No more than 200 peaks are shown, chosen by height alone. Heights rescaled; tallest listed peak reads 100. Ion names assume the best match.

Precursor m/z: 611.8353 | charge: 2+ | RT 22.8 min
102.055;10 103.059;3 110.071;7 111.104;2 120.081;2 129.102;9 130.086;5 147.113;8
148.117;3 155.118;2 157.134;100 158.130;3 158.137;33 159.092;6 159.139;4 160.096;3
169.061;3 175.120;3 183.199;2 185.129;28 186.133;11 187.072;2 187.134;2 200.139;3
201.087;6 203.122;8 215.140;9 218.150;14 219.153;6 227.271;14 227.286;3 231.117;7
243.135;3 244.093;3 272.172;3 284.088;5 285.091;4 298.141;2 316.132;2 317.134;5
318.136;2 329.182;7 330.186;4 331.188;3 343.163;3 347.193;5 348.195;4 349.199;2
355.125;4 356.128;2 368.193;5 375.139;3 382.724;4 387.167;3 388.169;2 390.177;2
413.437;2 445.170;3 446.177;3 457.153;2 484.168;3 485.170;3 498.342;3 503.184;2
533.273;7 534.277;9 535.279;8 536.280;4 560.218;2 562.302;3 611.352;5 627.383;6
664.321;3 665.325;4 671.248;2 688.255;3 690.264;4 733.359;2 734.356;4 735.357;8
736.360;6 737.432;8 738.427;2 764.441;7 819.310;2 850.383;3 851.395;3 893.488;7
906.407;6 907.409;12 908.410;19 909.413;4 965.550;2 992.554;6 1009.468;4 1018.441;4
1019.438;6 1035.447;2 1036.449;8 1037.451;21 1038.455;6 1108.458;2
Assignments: imm E at 102.06; imm H at 110.07; y1 at 175.12; a2 at 203.12; b2 at 231.12; y2 at 272.17; y6^2 at 382.72; y4 at 498.34; y9^2 at 562.30; y5 at 627.38; y6 at 764.44; y7 at 893.49; y8 at 992.55
Proposed sequence: VMVEHEILPR - fairly high
Mods: none
Formula: C54H91N15O15S
Calculated mass: 1221.6540 Da
Error: +1.7 ppm
Intensity explained: 11%
Cleavages seen: 8 of 9
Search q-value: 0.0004
Precursor neutral mass: 1221.656 Da

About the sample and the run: Protease for the digest: trypsin. Frag. method: HCD.